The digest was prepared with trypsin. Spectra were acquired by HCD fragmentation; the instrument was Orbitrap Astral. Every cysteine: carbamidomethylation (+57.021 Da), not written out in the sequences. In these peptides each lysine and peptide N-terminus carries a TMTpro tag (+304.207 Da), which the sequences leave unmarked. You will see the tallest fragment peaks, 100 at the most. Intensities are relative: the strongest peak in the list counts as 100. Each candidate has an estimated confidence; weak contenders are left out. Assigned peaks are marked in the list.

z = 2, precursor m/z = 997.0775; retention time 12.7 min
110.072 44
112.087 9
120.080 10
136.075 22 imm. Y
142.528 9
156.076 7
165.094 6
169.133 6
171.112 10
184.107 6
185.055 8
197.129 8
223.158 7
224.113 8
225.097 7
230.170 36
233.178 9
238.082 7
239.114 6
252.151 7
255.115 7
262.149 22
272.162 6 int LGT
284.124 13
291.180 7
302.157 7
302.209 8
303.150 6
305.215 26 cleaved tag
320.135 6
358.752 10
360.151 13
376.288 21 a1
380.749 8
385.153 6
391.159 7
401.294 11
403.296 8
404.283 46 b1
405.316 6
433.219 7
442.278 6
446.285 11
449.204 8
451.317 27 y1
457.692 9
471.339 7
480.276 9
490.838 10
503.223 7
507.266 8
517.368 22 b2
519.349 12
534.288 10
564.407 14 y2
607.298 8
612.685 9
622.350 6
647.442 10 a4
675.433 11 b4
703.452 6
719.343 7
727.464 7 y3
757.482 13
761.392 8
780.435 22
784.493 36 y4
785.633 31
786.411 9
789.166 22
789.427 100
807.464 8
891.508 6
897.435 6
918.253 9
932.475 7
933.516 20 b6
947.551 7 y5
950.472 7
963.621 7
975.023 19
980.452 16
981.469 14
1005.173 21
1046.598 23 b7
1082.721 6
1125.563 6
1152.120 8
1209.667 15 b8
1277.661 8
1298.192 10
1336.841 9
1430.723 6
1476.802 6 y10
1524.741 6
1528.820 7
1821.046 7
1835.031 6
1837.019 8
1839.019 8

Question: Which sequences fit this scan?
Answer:
1) VLGTEELYGYLK: confident

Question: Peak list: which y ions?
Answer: y1, y2, y3, y4, y5 and y10.

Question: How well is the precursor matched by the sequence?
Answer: Calc. m/z 997.0787, error -1.2 ppm.

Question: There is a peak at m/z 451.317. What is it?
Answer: That's y1 at m/z 451.317, in other words the last residue (K), charge 1+.